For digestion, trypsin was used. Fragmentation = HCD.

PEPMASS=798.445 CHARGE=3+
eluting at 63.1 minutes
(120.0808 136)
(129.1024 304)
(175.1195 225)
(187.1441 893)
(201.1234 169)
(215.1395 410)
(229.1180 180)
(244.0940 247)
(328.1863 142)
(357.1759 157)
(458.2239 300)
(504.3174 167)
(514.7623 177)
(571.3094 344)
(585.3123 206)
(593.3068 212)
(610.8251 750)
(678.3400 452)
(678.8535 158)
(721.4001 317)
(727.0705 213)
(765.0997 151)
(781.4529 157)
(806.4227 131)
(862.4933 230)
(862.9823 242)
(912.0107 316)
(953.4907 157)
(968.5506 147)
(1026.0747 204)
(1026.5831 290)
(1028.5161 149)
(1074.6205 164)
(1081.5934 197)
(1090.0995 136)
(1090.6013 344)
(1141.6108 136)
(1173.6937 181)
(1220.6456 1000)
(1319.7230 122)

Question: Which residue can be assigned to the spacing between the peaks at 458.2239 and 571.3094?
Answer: Gap: 113.0855 | Match: leucine or isoleucine (L/I) | Residue mass: 113.0841

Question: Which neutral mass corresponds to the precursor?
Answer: Evaluating 3 × (m/z − 1.00728) gives 2392.313 Da.

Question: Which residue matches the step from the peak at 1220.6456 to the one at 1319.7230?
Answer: Delta = 99.0774; match: valine (V) (residue mass 99.0684).

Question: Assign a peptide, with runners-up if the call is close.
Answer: TLQDIVYKLVPGLFKDEMKR
Confidence in the match: confident, 99%
Other possibilities: none found

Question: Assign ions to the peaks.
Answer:
ion	m/z
imm. F	120.0808
y1+	175.1195
a2+	187.1441
internal DI-CO	201.1234
b2+	215.1395
internal DI	229.1180
internal QD	244.0940
internal DIV	328.1863
internal LQD	357.1759
b4+	458.2239
internal IVYK	504.3174
b5+	571.3094
y10++	610.8251
y18+++	727.0705
y6+	806.4227
y14++	862.4933
y15++	912.0107
y7+	953.4907
y16++	968.5506
y17++	1026.0747
y17++ isotope	1026.5831
b9+	1074.6205
y18-NH3++	1081.5934
y18++	1090.0995
y18++ isotope	1090.6013
b10+	1173.6937
y10+	1220.6456
y11+	1319.7230